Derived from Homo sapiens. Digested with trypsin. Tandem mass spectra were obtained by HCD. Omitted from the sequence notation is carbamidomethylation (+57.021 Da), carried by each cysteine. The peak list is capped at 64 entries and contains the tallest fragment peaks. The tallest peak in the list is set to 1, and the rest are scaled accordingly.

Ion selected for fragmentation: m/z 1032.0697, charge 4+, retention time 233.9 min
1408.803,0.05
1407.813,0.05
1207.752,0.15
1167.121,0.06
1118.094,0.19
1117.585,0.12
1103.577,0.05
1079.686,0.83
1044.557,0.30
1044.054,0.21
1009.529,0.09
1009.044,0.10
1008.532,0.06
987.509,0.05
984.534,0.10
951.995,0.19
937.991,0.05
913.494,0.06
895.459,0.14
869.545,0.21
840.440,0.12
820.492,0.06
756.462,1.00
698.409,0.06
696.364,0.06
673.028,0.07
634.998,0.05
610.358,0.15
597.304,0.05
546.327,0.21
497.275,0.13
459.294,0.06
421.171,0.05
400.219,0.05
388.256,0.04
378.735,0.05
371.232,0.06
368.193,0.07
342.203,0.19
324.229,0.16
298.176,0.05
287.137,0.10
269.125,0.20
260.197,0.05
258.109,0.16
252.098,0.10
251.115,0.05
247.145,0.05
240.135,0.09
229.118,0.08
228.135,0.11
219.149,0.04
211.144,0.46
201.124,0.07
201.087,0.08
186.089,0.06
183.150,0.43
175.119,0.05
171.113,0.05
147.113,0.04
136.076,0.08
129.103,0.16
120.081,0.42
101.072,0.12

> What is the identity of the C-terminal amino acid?
Lysine (K).

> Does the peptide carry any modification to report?
Nope.

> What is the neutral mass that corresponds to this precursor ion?
4124.250 Da, obtained as 4 × (m/z − 1.00728).

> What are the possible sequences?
{"IDLVKESQAKEQYEQILAFVQGTVAEGAPIIPISAQLK": "99%"}

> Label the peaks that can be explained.
147.113  y1
260.197  y2
388.256  y3
459.294  y4
546.327  y5
756.462  y7
378.735  y7++
869.545  y8
1079.686  y10
1207.752  y12
1407.813  y14
229.118  b2
342.203  b3
698.409  b6
913.494  b8
984.534  b9
895.459  b15++
597.304  b15+++
951.995  b16++
634.998  b16+++
1008.532  b17++
1044.054  b18++
696.364  b18+++
1117.585  b19++
1167.121  b20++
129.103  y1-H2O
371.232  y3-NH3
201.124  a2
171.113  int VA
183.150  int PI-CO
186.089  int QG
201.087  int AE
211.144  int PI
219.149  int FV-CO
228.135  int VQ
247.145  int FV
258.109  int EQ
269.125  int SQA-H2O
287.137  int SQA
298.176  int PIS
324.229  int PII
400.219  int ISAQ
421.171  int EQY
497.275  int PISAQ
610.358  int PISAQL
101.072  immonium Q
120.081  immonium F
136.076  immonium Y
1044.557  b18++ M+1
1118.094  b19++ M+1

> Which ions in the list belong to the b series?
b2, b3, b6, b8, b9, b15, b16, b17, b18, b19 and b20.